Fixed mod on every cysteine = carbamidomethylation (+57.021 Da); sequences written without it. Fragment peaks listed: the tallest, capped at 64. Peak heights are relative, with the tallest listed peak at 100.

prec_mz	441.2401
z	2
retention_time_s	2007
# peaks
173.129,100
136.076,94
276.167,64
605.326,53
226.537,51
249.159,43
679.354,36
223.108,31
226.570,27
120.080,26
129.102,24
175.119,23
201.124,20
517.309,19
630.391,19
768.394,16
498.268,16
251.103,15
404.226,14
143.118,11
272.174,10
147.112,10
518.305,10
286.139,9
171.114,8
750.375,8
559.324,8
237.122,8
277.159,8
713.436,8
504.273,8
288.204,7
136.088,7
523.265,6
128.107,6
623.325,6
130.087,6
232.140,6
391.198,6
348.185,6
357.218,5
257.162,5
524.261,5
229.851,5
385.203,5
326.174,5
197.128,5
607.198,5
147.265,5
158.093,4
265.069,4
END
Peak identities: y1 (175.119), y2 (276.167), y3 (391.198), y4 (504.273), y5 (605.326), y6 (768.394), b2 (277.159), y1-17 (158.093), y6-18 (750.375), a2 (249.159), imm. Y (136.076)
Sequences that fit:
1. LYTLDTR (0.95)
Modified residues: none | Formula: C39H64N10O13 | Theoretical neutral mass: 880.4654 Da | Precursor error: +0.2 ppm | Share of listed intensity explained: 36% | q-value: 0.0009

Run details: The sample was obtained from Fomitopsis pinicola. Proteins were proteolysed with trypsin. The mass spectrometer was Orbitrap Exploris 480.